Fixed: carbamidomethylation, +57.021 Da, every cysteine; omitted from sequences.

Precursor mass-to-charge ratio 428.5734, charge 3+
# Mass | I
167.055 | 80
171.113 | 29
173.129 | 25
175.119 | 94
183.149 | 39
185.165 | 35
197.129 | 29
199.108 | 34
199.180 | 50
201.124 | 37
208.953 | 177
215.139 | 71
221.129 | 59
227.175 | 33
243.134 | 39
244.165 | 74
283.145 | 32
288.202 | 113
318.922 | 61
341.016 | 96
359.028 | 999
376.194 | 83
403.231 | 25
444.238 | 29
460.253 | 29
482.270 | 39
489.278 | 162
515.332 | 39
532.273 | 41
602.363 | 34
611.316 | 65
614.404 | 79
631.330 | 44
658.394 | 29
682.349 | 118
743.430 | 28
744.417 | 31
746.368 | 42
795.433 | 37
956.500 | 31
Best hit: RIPDEAILSNR, probability 0.99
Modifications: none | Precursor error: -0.8 ppm | Share of listed intensity explained: 20% | Protein match: Gluconokinase (aq_288, O66641)
Explained peaks:
175.119 y1
376.194 y3
482.270 b4
489.278 y4
602.363 y5
611.316 b5
682.349 b6
795.433 b7

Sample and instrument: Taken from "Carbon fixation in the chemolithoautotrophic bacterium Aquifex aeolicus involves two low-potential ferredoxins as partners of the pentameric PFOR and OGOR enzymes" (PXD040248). Species sampled: Aquifex aeolicus. Sample conditions: strain: VF5; material: cells; medium: SME mineral medium with thiosulfate under H2/CO2; time: late exponential phase; extract: total protein extract (5% SDS), S-Trap digestion. The protein sample was treated with trypsin for digestion. Fragmentation by HCD; spectra measured on Q Exactive.